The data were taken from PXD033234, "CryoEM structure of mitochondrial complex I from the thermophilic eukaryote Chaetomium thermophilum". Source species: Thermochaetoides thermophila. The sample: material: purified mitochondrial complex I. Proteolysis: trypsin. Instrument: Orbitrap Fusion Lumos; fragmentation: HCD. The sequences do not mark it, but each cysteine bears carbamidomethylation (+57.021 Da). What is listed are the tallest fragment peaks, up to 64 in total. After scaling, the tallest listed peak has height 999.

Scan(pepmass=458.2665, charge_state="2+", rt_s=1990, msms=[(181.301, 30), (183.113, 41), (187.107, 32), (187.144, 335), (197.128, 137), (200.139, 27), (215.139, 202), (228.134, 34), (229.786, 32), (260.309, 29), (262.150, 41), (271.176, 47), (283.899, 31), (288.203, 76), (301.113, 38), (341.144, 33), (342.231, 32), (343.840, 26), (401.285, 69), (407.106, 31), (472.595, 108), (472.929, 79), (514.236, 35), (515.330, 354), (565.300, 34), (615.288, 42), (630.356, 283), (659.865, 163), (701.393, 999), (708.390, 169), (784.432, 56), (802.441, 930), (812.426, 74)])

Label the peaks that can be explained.
288.20,y(2)+ +LR
401.29,y(3)+ +I
515.33,y(4)+ +N
630.36,y(5)+ +D
701.39,y(6)+ +A
802.44,y(7)+ +T
215.14,b(2)+ +IT
271.18,y(2)-NH3+
784.43,y(7)-H2O+
197.13,b(2)-H2O+
187.14,a(2)+
200.14,internal NI-CO
228.13,internal NI
301.11,internal ADN

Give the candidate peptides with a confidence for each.
ITADNILR (0.99)

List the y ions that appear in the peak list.
y2, y3, y4, y5, y6 and y7.

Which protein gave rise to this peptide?
isopentenyl-diphosphate Delta-isomerase (CTHT_0033420, G0S5S2, Chaetomium thermophilum), residues 12 to 19.